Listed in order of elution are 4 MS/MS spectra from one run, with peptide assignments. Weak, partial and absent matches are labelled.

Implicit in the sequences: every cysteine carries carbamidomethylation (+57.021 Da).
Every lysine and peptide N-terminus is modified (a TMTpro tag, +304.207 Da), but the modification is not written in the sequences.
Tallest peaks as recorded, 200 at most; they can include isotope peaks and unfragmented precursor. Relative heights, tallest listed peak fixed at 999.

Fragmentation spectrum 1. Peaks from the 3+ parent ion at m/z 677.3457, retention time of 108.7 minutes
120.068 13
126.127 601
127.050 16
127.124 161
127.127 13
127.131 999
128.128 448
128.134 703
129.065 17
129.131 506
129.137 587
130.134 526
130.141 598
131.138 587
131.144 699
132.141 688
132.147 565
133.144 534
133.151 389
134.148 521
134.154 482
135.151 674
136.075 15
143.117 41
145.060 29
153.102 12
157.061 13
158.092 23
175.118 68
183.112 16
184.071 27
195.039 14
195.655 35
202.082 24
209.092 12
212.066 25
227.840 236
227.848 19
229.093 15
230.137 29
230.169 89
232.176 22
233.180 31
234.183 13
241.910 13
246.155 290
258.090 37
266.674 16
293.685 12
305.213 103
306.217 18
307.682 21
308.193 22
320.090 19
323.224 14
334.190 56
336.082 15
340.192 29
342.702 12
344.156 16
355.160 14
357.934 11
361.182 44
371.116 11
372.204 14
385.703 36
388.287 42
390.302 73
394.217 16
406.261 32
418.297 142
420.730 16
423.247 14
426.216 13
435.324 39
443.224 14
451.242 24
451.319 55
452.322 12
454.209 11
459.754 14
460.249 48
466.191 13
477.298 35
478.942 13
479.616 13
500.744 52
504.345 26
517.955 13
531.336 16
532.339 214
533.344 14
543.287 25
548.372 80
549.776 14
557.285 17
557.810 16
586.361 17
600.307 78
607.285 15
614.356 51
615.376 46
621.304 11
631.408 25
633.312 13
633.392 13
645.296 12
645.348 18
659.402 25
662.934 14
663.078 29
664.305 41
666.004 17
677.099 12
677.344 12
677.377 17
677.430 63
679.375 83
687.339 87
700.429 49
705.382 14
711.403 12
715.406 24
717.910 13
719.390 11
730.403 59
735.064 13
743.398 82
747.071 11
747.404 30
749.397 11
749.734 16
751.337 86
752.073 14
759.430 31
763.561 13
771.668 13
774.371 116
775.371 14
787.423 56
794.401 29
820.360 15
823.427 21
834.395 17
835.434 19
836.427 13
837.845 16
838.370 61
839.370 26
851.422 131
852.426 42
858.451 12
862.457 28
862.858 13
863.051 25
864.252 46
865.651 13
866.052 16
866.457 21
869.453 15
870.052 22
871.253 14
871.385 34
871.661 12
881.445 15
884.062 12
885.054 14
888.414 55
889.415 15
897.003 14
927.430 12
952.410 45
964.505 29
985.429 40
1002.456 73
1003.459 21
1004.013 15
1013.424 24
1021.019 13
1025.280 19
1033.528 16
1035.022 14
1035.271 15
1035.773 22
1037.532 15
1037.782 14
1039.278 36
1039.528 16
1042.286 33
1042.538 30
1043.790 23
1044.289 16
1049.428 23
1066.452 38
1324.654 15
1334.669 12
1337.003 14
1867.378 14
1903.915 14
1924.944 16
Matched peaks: y(1) +K (451.319), y(2) +P (548.372), b(1) +T (406.261), b(2) +A (477.298), b(3) +H (614.356), b(3)^2 (307.682), b(4) +E (743.398), b(4)^2 (372.204), b(5)^2 +P (420.730), b(6)^2 +C (500.744), b(7)^2 +L (557.285), y(3)-98 (631.408), a(3) (586.361), a(4) (715.406), precursor^3 (677.344), intact tag (305.213), reporter (126.127), reporter (127.124), reporter (127.127), reporter (127.131), reporter (128.128), reporter (128.134), reporter (129.131), reporter (129.137), reporter (130.134), reporter (130.141), reporter (131.138), reporter (131.144), reporter (132.141), reporter (132.147), reporter (133.144), reporter (133.151), reporter (134.148), reporter (134.154), reporter (135.151), intact tag+i (306.217), y(1)+i (452.322)
ID: TAHEPCLTST[+79.9663]PK
Estimated probability: 55%
Not ruled out: TAHEPCLTS[+79.9663]TPK, probability 20%; TAHEPCLT[+79.9663]STPK, probability 10%

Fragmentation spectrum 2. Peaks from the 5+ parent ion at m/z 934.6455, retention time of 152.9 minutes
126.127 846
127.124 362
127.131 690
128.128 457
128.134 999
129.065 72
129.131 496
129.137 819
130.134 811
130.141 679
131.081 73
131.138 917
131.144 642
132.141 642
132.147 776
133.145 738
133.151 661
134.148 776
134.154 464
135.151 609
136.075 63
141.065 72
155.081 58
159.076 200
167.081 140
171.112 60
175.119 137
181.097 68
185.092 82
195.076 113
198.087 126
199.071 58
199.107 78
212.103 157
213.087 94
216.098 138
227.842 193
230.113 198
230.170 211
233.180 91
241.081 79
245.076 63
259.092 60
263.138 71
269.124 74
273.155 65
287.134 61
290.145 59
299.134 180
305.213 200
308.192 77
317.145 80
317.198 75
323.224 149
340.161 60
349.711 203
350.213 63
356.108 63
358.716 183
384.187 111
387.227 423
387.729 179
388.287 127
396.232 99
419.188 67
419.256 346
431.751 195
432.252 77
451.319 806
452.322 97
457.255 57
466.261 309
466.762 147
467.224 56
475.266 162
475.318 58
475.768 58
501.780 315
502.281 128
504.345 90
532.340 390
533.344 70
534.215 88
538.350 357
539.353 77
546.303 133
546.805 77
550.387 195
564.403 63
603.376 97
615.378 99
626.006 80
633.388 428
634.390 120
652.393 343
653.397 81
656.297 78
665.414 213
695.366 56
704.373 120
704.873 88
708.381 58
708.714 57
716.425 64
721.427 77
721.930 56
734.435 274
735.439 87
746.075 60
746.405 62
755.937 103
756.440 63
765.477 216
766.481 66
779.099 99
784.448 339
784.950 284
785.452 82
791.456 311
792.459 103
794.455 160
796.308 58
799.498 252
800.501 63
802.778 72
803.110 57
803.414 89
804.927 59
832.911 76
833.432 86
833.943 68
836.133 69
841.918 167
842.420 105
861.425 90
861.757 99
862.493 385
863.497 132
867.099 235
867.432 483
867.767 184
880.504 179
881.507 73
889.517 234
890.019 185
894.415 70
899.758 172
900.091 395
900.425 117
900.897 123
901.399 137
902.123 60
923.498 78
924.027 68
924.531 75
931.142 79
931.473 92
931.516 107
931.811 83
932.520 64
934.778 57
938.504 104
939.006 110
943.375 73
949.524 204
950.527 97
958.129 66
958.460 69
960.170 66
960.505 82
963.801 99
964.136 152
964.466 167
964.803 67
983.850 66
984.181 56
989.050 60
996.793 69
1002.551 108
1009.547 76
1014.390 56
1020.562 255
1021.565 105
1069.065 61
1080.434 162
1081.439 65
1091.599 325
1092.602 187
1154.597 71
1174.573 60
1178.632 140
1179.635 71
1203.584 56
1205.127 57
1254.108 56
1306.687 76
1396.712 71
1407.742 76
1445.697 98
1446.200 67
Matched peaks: y(1) +K (451.319), y(2) +S (538.350), y(3) +N (652.393), y(4) +L (765.477), y(5) +D (880.504), y(6) +E (1009.547), y(7)^2 +K (721.427), y(8)^2 +S[+79.9663] (804.927), y(9)^2 +G (833.432), y(11)^2 +PL (938.504), y(11)^3 (626.006), b(1) +N (419.256), b(2) +I (532.340), b(3) +T (633.388), b(4) +T (734.435), b(5) +G (791.456), b(6) +A (862.493), b(7) +S (949.524), b(8) +A (1020.562), b(9) +A (1091.599), b(10) +S (1178.632), b(11) +Q (1306.687), b(12) +T (1407.742), y(5)-18^2 (431.751), y(8)-98^2 (755.937), y(9)-98^2 (784.448), y(11)-98^2 (889.517), y(15)-98^2 (1174.573), b(3)-18 (615.378), b(4)-18 (716.425), b(7)-18 (931.516), b(8)-18 (1002.551), a(2) (504.345), int(GA) (129.065), int(TG-28) (131.081), int(TG-18) (141.065), int(TG) (159.076), int(LG) (171.112), int(PT-18) (181.097), int(SQ-18) (198.087), int(PT) (199.107), int(QT-18) (212.103), int(SQ) (216.098), int(QT) (230.113), int(ED) (245.076), int(ASQ-18) (269.124), int(ASQ) (287.134), int(SQT-18) (299.134), int(SQT) (317.145), int(PTGQ) (384.187), intact tag (305.213), reporter (126.127), reporter (127.124), reporter (127.131), reporter (128.128), reporter (128.134), reporter (129.131), reporter (129.137), reporter (130.134), reporter (130.141), reporter (131.138), reporter (131.144), reporter (132.141), reporter (132.147), reporter (133.145), reporter (133.151), reporter (134.148), reporter (134.154), reporter (135.151), y(5)-18^2+i (432.252), y(1)+i (452.322), b(2)+i (533.344), y(2)+i (539.353), b(3)+i (634.390), y(3)+i (653.397), y(7)^2+i (721.930), b(4)+i (735.439), y(8)-98^2+i (756.440), y(4)+i (766.481), y(9)-98^2+i (784.950), y(9)-98^2+2i (785.452), b(5)+i (792.459), b(6)+i (863.497), y(5)+i (881.507), y(11)-98^2+i (890.019), b(7)-18+i (932.520), y(11)^2+i (939.006), b(7)+i (950.527), b(8)+i (1021.565), b(9)+i (1092.602), b(10)+i (1179.635)
ID: NITTGASAASQTQM[+15.9949]PTGQTGNCES[+79.9663]PLGS[+79.9663]KEDLNSK
Estimated probability: 85%
Not ruled out: NITTGASAASQTQM[+15.9949]PTGQT[+79.9663]GNCESPLGS[+79.9663]KEDLNSK, probability 5%; NITTGASAASQTQM[+15.9949]PT[+79.9663]GQTGNCESPLGS[+79.9663]KEDLNSK, probability 5%
Calculated mass: 4668.1907 Da
Precursor mass error: +0.1 ppm
Explained intensity: 66%
Bonds covered: 22 of 34

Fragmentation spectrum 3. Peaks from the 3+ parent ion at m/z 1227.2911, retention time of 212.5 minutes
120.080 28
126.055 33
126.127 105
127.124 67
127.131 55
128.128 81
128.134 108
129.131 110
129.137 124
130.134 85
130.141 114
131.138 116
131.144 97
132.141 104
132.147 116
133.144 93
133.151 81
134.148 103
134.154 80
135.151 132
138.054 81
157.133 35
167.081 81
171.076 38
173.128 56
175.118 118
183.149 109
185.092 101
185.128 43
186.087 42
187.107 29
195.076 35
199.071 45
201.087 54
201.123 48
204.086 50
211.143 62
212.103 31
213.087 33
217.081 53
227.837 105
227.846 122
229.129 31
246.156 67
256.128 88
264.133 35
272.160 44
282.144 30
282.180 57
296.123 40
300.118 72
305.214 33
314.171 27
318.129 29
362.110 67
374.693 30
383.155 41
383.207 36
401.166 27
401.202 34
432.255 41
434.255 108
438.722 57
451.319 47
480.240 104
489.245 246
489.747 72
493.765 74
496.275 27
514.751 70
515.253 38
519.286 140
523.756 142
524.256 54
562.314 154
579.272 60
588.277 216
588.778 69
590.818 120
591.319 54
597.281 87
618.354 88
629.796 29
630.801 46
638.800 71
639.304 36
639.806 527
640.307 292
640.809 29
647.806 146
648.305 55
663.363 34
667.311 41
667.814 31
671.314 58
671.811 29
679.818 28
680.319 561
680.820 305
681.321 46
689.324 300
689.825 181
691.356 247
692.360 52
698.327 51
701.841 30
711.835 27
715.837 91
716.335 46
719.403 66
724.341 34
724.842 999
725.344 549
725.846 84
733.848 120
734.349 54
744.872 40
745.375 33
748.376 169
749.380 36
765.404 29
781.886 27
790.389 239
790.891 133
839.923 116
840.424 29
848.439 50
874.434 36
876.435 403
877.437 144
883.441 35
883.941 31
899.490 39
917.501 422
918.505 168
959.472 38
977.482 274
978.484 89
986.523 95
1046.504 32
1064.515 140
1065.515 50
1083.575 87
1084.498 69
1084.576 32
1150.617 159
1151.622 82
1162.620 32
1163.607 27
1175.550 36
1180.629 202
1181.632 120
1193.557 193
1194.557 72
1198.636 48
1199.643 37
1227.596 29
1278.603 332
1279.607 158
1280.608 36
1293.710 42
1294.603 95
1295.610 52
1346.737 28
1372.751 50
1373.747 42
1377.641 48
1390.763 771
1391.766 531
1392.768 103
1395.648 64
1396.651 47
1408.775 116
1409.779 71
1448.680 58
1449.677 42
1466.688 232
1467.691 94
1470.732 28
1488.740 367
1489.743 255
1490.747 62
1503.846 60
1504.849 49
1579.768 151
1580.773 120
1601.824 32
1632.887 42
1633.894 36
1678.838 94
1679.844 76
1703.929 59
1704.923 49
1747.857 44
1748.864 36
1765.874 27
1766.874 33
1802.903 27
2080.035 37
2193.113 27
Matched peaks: y(1) +R (175.118), y(2) +A (246.156), y(4) +SV (432.255), y(5) +S (519.286), y(6) +V (618.354), y(7) +T (719.403), y(9) +PT (917.501), y(10) +S[+79.9663] (1084.498), y(12) +PP (1278.603), y(12)^2 (639.806), y(14) +PL (1488.740), y(14)^2 (744.872), y(15) +L (1601.824), b(1) +E (434.255), b(2) +Q (562.314), b(3) +E (691.356), b(4) +G (748.376), b(5) +Q (876.435), b(6) +T (977.482), b(7) +S (1064.515), b(8) +E (1193.557), b(9) +T (1294.603), b(10) +T (1395.648), b(11) +A (1466.688), b(12) +I (1579.768), b(13) +V (1678.838), b(14) +S (1765.874), y(2)-17 (229.129), y(9)-18 (899.490), y(10)-98 (986.523), y(10)-98^2 (493.765), y(11)-98 (1083.575), y(12)-98 (1180.629), y(12)-98^2 (590.818), y(12)-18^2 (630.801), y(13)-98 (1293.710), y(14)-98 (1390.763), y(14)-18 (1470.732), y(15)-98 (1503.846), y(16)-98 (1632.887), y(17)-98 (1703.929), b(6)-18 (959.472), b(7)-18 (1046.504), b(8)-18 (1175.550), b(10)-18 (1377.641), b(11)-18 (1448.680), b(14)-18 (1747.857), a(3) (663.363), a(5) (848.439), int(AI-28) (157.133), int(SI-28) (173.128), int(LP-28) (183.149), int(AI) (185.128), int(GQ) (186.087), int(VS) (187.107), int(SE-18) (199.071), int(AE) (201.087), int(SI) (201.123), int(LP) (211.143), int(SE) (217.081), int(SIA) (272.160), int(TSE-18) (300.118), int(IAE) (314.171), int(TSE) (318.129), int(PPS[+79.9663]) (362.110), int(SIAE) (401.202), intact tag (305.214), reporter (126.127), reporter (127.124), reporter (127.131), reporter (128.128), reporter (128.134), reporter (129.131), reporter (129.137), reporter (130.134), reporter (130.141), reporter (131.138), reporter (131.144), reporter (132.141), reporter (132.147), reporter (133.144), reporter (133.151), reporter (134.148), reporter (134.154), reporter (135.151), y(12)-98^2+i (591.319), y(12)^2+i (640.307), y(12)^2+2i (640.809), b(3)+i (692.360), y(14)^2+i (745.375), b(4)+i (749.380), b(5)+i (877.437), y(9)+i (918.505), b(6)+i (978.484), b(7)+i (1065.515), y(11)-98+i (1084.576), y(12)-98+i (1181.632), b(8)+i (1194.557), y(12)+i (1279.607), y(12)+2i (1280.608), b(9)+i (1295.610), y(14)-98+i (1391.766), y(14)-98+2i (1392.768), b(10)+i (1396.651), b(11)-18+i (1449.677), b(11)+i (1467.691), y(14)+i (1489.743), y(14)+2i (1490.747), y(15)-98+i (1504.849), b(12)+i (1580.773), y(16)-98+i (1633.894), b(13)+i (1679.844), y(17)-98+i (1704.923), b(14)-18+i (1748.864), b(14)+i (1766.874)
ID: EQEGQTSETTAIVSIAELPLPPS[+79.9663]PTTVSSVAR
Estimated probability: 99%
Calculated mass: 3678.8566 Da
Precursor mass error: -1.4 ppm
Explained intensity: 61%
Bonds covered: 25 of 31

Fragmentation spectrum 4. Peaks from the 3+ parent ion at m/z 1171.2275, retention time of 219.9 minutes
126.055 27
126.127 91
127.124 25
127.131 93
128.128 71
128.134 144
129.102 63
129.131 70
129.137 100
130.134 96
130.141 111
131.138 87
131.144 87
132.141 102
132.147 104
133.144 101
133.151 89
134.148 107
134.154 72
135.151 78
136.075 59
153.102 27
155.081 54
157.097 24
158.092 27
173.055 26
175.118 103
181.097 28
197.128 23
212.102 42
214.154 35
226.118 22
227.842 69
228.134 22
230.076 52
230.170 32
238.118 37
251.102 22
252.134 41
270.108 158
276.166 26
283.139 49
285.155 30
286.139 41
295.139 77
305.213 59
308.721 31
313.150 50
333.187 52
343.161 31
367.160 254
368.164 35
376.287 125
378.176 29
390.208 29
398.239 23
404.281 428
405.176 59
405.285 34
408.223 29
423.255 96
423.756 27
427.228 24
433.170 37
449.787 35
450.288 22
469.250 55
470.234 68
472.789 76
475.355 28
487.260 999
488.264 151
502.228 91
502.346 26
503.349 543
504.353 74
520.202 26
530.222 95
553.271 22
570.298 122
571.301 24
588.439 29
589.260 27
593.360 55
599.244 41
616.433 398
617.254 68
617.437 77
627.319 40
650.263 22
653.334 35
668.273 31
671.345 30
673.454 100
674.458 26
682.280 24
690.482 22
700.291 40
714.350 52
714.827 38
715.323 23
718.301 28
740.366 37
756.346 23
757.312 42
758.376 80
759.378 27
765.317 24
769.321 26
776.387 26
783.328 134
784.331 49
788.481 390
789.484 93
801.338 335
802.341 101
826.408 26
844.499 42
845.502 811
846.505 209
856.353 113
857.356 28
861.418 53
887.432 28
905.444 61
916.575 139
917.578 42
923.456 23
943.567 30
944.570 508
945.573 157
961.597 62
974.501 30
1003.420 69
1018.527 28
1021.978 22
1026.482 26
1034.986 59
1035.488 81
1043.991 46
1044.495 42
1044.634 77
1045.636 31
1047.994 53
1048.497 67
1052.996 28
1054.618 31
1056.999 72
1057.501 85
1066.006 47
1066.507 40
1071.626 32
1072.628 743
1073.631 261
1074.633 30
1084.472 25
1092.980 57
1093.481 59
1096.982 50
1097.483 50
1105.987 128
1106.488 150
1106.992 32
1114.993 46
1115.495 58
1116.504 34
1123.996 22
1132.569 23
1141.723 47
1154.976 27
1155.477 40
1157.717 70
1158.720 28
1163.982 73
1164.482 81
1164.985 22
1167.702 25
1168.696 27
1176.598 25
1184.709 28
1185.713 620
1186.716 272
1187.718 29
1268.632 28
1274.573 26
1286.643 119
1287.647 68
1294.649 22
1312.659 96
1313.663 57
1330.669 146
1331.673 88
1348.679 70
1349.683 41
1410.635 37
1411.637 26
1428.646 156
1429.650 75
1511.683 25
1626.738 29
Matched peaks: y(1) +R (175.118), y(2) +T (276.166), y(3) +G (333.187), y(4) +G (390.208), y(5) +P (487.260), y(6) +T[+79.9663] (668.273), y(7) +T (769.321), y(8) +S (856.353), y(9) +F (1003.420), y(12) +GTL (1274.573), y(14) +PG (1428.646), y(14)^2 (714.827), y(22)^2 (1163.982), b(1) +V (404.281), b(2) +V (503.349), b(3) +L (616.433), b(4) +G (673.454), b(5) +D (788.481), b(6) +G (845.502), b(7) +V (944.570), b(8) +Q (1072.628), b(9) +L (1185.713), y(1)-17 (158.092), y(5)-18 (469.250), y(5)-17 (470.234), y(6)-98 (570.298), y(6)-18 (650.263), y(7)-98 (671.345), y(8)-98 (758.376), y(9)-98 (905.444), y(10)-98 (1018.527), y(12)-98 (1176.598), y(14)-98 (1330.669), y(14)-18 (1410.635), y(15)-98 (1511.683), y(15)-98^2 (756.346), y(22)-98^2 (1114.993), y(22)-18^2 (1154.976), b(8)-18 (1054.618), b(9)-18 (1167.702), b(9)-17 (1168.696), a(1) (376.287), a(2) (475.355), a(3) (588.439), a(7) (916.575), a(8) (1044.634), a(9) (1157.717), int(GV-28) (129.102), int(PG) (155.081), int(GV) (157.097), int(GD) (173.055), int(PGG) (212.102), int(VQ) (228.134), int(GDG) (230.076), int(YS) (251.102), int(PPG) (252.134), int(PGD) (270.108), int(GVQ) (285.155), int(LGD) (286.139), int(PGGT) (313.150), int(LGDG) (343.161), int(PPGD) (367.160), int(GVQL) (398.239), int(PGDY) (433.170), int(PGDYS) (520.202), int(PPGDY) (530.222), int(PPGDYS) (617.254), imm Y (136.075), intact tag (305.213), reporter (126.127), reporter (127.124), reporter (127.131), reporter (128.128), reporter (128.134), reporter (129.131), reporter (129.137), reporter (130.134), reporter (130.141), reporter (131.138), reporter (131.144), reporter (132.141), reporter (132.147), reporter (133.144), reporter (133.151), reporter (134.148), reporter (134.154), reporter (135.151), int(PPGD)+i (368.164), b(1)+i (405.285), y(5)+i (488.264), b(2)+i (504.353), y(6)-98+i (571.301), b(3)+i (617.437), b(4)+i (674.458), y(14)^2+i (715.323), y(8)-98+i (759.378), b(5)+i (789.484), b(6)+i (846.505), y(8)+i (857.356), a(7)+i (917.578), b(7)+i (945.573), a(8)+i (1045.636), b(8)+i (1073.631), b(8)+2i (1074.633), y(22)-98^2+i (1115.495), y(22)-18^2+i (1155.477), a(9)+i (1158.720), y(22)^2+i (1164.482), y(22)^2+2i (1164.985), b(9)+i (1186.716), b(9)+2i (1187.718), y(14)-98+i (1331.673), y(14)-18+i (1411.637), y(14)+i (1429.650)
ID: VVLGDGVQLPPGDYSTT[+79.9663]PGGTLFSTT[+79.9663]PGGTR
Estimated probability: 60%
Not ruled out: VVLGDGVQLPPGDYS[+79.9663]TTPGGTLFSTT[+79.9663]PGGTR, probability 20%; VVLGDGVQLPPGDY[+79.9663]STTPGGTLFSTT[+79.9663]PGGTR, probability 10%; VVLGDGVQLPPGDYST[+79.9663]TPGGTLFSTT[+79.9663]PGGTR, probability 10%

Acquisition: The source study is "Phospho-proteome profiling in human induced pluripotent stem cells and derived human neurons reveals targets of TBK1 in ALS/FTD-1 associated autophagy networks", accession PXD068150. Organism(s): Homo sapiens. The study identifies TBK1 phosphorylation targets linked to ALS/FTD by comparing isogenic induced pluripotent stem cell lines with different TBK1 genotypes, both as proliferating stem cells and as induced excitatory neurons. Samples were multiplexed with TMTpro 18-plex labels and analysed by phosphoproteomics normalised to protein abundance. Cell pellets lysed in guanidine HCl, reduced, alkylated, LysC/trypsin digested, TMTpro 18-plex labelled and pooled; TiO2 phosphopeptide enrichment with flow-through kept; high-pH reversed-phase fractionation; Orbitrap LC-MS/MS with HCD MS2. Sample details: method: TMTpro 18-plex, Orbitrap HCD MS2. The digest was prepared with trypsin. Fragmentation | HCD.